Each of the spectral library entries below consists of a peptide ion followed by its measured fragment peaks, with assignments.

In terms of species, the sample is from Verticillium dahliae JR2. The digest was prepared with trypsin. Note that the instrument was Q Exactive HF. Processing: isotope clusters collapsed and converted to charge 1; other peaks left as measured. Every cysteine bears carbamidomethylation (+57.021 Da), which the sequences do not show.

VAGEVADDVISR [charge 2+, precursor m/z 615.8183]
86.097, 10% = immonium L/I
102.055, 2% = immonium E
102.092, 11%
110.072, 16%
120.081, 7%
129.066, 4% = int AG
129.103, 11%
136.076, 12%
143.118, 32% = a2
147.113, 3%
158.093, 2% = y1-NH3
159.076, 6% = int GE-CO
166.061, 8%
166.112, 2%
169.133, 6%
171.113, 39% = b2
175.119, 16% = y1
176.107, 3%
178.134, 3%
183.113, 3%
185.091, 2%
187.071, 18% = int GE
197.128, 3%
215.139, 3%
221.127, 2%
223.155, 8%
225.160, 2%
228.135, 19% = b3
229.118, 2% = int EV
234.123, 7%
249.123, 2%
251.150, 16%
258.109, 16% = int AGE
258.139, 2%
262.151, 8% = y2
286.140, 14% = int GEV
294.145, 2%
311.171, 2%
329.183, 14% = a4
331.222, 2%
357.177, 25% = b4
375.236, 8% = y3
401.167, 2% = int VADD
474.306, 15% = y4
485.358, 2%
540.291, 2%
553.010, 2%
567.276, 2%
574.796, 2%
577.946, 2%
589.330, 28% = y5
598.352, 2%
606.794, 3%
651.344, 7%
668.349, 2%
704.357, 35% = y6
775.397, 100% = y7
874.465, 72% = y8
1003.493, 9%
1060.532, 71% = y10
1131.573, 16% = y11
1132.560, 3%
1430.716, 11%
1593.789, 59%
Assignment confidence: confident

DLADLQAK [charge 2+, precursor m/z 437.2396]
92.925, 2%
96.350, 2%
102.056, 2%
109.778, 2%
115.088, 2%
129.103, 9% = y1-H2O
136.076, 9%
143.118, 3%
147.113, 5% = y1
156.102, 3%
173.130, 4%
175.119, 10%
183.114, 4%
201.124, 100% = a2
218.150, 4% = y2
222.797, 4%
229.119, 21% = b2
282.174, 3%
322.189, 4%
346.207, 3% = y3
357.178, 3% = int DLQ
382.185, 11%
428.210, 5%
458.252, 2%
459.292, 11% = y4
476.261, 5%
499.246, 3%
574.322, 18% = y5
581.348, 4%
592.316, 3%
604.320, 6%
609.346, 3%
645.356, 63% = y6
659.394, 3%
680.939, 2%
701.371, 14%
729.981, 2%
1313.378, 2%
Assignment confidence: confident

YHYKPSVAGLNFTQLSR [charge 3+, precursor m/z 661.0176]
140.144, 5%
143.118, 10% = int VA-CO
157.134, 22%
166.062, 10%
171.113, 9% = int VA
175.120, 22% = y1
183.150, 8%
184.169, 4%
185.093, 9% = int PS
185.129, 15%
187.145, 18%
215.139, 11%
262.150, 11% = y2
268.166, 11%
273.134, 15% = a2
284.104, 21%
284.156, 7%
286.140, 12%
286.176, 10%
292.166, 9% = int YK
301.129, 87% = b2
372.224, 10%
375.236, 18% = y3
376.183, 8%
464.191, 29% = b3
479.350, 5%
503.295, 29% = y4
508.286, 14%
558.793, 4% = b10++
586.321, 7%
604.341, 75% = y5
607.359, 6%
643.338, 20%
670.387, 9%
724.360, 14%
741.423, 9%
751.413, 66% = y6
761.390, 7%
772.380, 15%
776.377, 4% = b6
795.399, 22% = b14-NH3++
817.490, 8%
842.474, 19%
847.444, 12% = y7-H2O
848.430, 5% = y7-NH3
865.452, 100% = y7
876.431, 17%
922.469, 7%
924.443, 41%
946.476, 5% = b8
978.532, 12% = y8
1003.498, 20% = b9
1018.528, 15% = y9-NH3
1035.562, 62% = y9
1037.539, 20%
1052.596, 11%
1088.566, 8%
1088.588, 7% = y10-H2O
1094.597, 6%
1106.593, 29% = y10
1116.581, 8% = b10
1138.566, 17%
1139.604, 11%
1389.746, 11% = y13
Assignment confidence: confident

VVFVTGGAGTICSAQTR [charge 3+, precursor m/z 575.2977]
120.081, 20% = immonium F
129.102, 11%
130.087, 2%
133.043, 5% = immonium C(cam)
136.076, 7%
147.113, 4%
158.092, 2% = y1-NH3
159.077, 5% = int TG
159.092, 6%
169.134, 2%
171.150, 26% = a2
173.092, 2%
175.119, 8% = y1
185.165, 2%
187.108, 5%
187.144, 5% = int TI-CO
199.145, 21% = b2
201.124, 5% = int VT
215.103, 2%
215.139, 5% = int TI
216.098, 8% = int TGG
218.151, 2%
219.149, 12% = int VF-CO
242.115, 2%
247.145, 9% = int VF
248.068, 2% = int CS
254.150, 2%
258.144, 20% = int VTG
276.166, 5% = y2
286.137, 10%
301.192, 2%
326.145, 3%
330.181, 2% = int FVT-H2O
344.154, 2%
346.212, 10% = b3
348.191, 2% = int FVT
361.667, 2% = y6++
376.194, 2%
387.202, 2% = y3-NH3
404.227, 5% = y3
427.192, 5%
470.261, 2%
475.262, 20% = y4
488.239, 2% = y9-H2O++
489.221, 2%
533.276, 2%
562.294, 40% = y5
660.368, 2% = b7
661.352, 3%
673.335, 3%
719.422, 5%
722.326, 100% = y6
731.417, 2% = b8
735.402, 5%
835.407, 19% = y7
936.462, 9% = y8
975.459, 8% = y9-H2O
993.478, 11% = y9
1121.549, 2% = y11
1160.554, 2% = y12-H2O
1178.543, 5% = y12
1179.562, 2%
1279.598, 2% = y13
1323.742, 6%
Assignment confidence: confident